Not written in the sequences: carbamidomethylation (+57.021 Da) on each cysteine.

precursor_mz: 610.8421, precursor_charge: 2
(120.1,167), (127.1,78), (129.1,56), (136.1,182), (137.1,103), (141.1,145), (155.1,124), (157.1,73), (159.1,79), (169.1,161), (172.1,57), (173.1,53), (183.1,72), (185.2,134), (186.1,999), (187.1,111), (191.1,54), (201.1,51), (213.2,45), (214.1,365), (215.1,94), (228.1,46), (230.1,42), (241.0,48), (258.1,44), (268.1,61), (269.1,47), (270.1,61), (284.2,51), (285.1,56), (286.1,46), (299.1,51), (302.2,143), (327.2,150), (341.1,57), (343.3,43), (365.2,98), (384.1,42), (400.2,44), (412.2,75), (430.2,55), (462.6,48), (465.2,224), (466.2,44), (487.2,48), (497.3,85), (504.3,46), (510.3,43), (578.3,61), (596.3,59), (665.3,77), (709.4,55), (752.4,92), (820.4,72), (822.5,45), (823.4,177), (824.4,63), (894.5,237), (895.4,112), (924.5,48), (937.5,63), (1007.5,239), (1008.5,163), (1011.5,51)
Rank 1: NVLAASSIYFK(+8.01)
Confidence in the match: near certain
Modifications: a heavy SILAC label on K11 | Formula: C51[13C]6H89N11[15N]2O16 | Calculated monoisotopic mass: 1219.6692 Da | Measured neutral mass: 1219.670 Da
Ion assignments:
  155.1 y(1)
  302.2 y(2)
  465.2 y(3)
  578.3 y(4)
  665.3 y(5)
  752.4 y(6)
  823.4 y(7)
  412.2 y(7)²⁺
  894.5 y(8)
  1007.5 y(9)
  504.3 y(9)²⁺
  214.1 b(2)
  327.2 b(3)
  284.2 y(2)-H2O
  285.1 y(2)-NH3
  186.1 a(2)
  299.1 a(3)
  120.1 imm(F)
  136.1 imm(Y)
  466.2 y(3) M+1
  824.4 y(7) M+1
  895.4 y(8) M+1
  1008.5 y(9) M+1

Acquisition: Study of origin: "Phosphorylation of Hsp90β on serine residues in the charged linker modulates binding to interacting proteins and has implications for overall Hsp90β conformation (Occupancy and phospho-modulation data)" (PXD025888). The sample was sourced from Homo sapiens. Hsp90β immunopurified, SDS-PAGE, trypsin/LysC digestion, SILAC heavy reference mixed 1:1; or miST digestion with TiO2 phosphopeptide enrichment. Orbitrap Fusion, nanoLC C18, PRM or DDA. What were the spectra measured on? Orbitrap Fusion. Fragment m/z values are accurate only to about 0.5.